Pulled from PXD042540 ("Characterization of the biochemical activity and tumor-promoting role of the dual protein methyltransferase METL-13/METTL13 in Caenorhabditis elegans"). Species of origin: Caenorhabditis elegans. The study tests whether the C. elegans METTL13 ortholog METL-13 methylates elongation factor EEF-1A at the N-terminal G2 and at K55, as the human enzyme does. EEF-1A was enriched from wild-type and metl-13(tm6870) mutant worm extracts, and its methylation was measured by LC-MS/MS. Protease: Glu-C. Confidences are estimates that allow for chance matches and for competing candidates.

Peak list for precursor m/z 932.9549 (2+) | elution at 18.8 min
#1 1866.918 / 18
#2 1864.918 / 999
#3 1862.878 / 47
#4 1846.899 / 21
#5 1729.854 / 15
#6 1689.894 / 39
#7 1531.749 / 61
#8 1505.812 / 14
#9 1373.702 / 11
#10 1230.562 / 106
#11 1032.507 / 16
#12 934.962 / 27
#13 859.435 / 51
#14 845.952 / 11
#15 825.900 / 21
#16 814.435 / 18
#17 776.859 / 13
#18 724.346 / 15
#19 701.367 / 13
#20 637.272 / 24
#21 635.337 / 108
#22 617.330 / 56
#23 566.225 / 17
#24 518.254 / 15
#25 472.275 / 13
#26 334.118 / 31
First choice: ITVTGYPGDKPVATMWE
Confidence in the match: 90%
Alternative assignments: none
PTMs: none | Chemical formula: C85H129N19O26S | Precursor mass error: -6.7 ppm | Cleavages seen: 6 of 16 | Protein's organism: Staphylococcus aureus | Order not shown by the fragments: I1-T2, V3-G5, P7-V12, T14-W16
Annotation:
472.275: b5
566.225: y4
617.330: b6-H2O
635.337: b6
637.272: y5
825.900: y15(2+)
859.435: b16(2+)
1230.562: y11
1864.918: parent